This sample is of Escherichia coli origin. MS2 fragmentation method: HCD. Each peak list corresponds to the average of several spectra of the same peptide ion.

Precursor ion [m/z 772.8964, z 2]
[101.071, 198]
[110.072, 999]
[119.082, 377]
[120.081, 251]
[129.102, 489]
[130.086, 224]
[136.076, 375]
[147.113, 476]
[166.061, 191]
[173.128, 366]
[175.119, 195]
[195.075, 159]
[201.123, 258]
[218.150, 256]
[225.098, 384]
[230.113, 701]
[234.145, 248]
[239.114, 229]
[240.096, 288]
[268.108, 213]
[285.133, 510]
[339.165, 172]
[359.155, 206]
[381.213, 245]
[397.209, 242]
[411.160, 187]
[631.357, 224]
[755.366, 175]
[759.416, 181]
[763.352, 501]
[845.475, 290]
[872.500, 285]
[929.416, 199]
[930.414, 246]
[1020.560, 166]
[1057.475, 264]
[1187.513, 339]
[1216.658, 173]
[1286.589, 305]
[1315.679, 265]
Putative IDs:
* TQEQWLQHLYAK | 99%
PTMs: none; Cleavages seen: 8 of 11; Residues the ladder does not order: T1-Q2, Q4-W5, H8-L9
Interpreted peaks:
[101.071, 198] "immonium Q"
[110.072, 999] "immonium H"
[119.082, 377] "unassigned"
[120.081, 251] "unassigned"
[129.102, 489] "y(1)-H2O"
[130.086, 224] "y(1)-NH3"
[136.076, 375] "immonium Y"
[147.113, 476] "y(1)"
[166.061, 191] "unassigned"
[173.128, 366] "unassigned"
[175.119, 195] "unassigned"
[195.075, 159] "unassigned"
[201.123, 258] "y(2)-NH3"
[218.150, 256] "y(2)"
[225.098, 384] "unassigned"
[230.113, 701] "b(2)"
[234.145, 248] "unassigned"
[239.114, 229] "unassigned"
[240.096, 288] "unassigned"
[268.108, 213] "unassigned"
[285.133, 510] "unassigned"
[339.165, 172] "unassigned"
[359.155, 206] "b(3)"
[381.213, 245] "y(3)"
[397.209, 242] "unassigned"
[411.160, 187] "unassigned"
[631.357, 224] "y(5)"
[755.366, 175] "unassigned"
[759.416, 181] "y(6)"
[763.352, 501] "unassigned"
[845.475, 290] "unassigned"
[872.500, 285] "y(7)"
[929.416, 199] "unassigned"
[930.414, 246] "unassigned"
[1020.560, 166] "unassigned"
[1057.475, 264] "unassigned"
[1187.513, 339] "unassigned"
[1216.658, 173] "unassigned"
[1286.589, 305] "unassigned"
[1315.679, 265] "y(10)"